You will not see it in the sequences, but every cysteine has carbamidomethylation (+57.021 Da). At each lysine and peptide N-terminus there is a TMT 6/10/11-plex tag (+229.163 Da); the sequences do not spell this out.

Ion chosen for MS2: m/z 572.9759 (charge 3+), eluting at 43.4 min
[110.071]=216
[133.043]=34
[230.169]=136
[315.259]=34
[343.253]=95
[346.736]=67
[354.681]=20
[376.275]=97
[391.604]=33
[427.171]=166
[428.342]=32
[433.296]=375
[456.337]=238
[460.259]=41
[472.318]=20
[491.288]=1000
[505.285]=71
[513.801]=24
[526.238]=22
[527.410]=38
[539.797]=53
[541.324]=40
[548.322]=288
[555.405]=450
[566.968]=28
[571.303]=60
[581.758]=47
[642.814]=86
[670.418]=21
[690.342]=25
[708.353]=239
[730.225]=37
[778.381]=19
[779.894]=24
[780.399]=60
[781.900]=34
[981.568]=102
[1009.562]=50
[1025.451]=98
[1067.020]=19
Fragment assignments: 110.071 (immonium H); 133.043 (immonium C(cam)); 230.169 (intact tag); 315.259 (a1); 343.253 (b1); 346.736 (b4²⁺); 354.681 (y4²⁺); 376.275 (y1); 428.342 (a2); 433.296 (y2); 456.337 (b2); 505.285 (b7²⁺); 527.410 (a3); 548.322 (y3); 555.405 (b3); 566.968 (parent-H2O³⁺); 581.758 (y8²⁺); 642.814 (b9²⁺); 690.342 (y4-H2O); 708.353 (y4); 981.568 (a7); 1009.562 (b7); 1025.451 (y7)
Proposed sequence: LIVHN(-nh3)GYCDGK
Certainty: leaning, 70%
Could also be: none found

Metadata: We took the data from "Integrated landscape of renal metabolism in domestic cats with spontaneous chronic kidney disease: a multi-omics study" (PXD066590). The sample under study is from Felis catus. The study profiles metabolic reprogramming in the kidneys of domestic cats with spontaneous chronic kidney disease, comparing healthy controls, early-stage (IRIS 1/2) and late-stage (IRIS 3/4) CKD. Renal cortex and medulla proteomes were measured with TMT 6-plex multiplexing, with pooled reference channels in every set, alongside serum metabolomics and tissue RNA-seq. Digestion enzyme: trypsin. Acquisition was done on Orbitrap Fusion Lumos.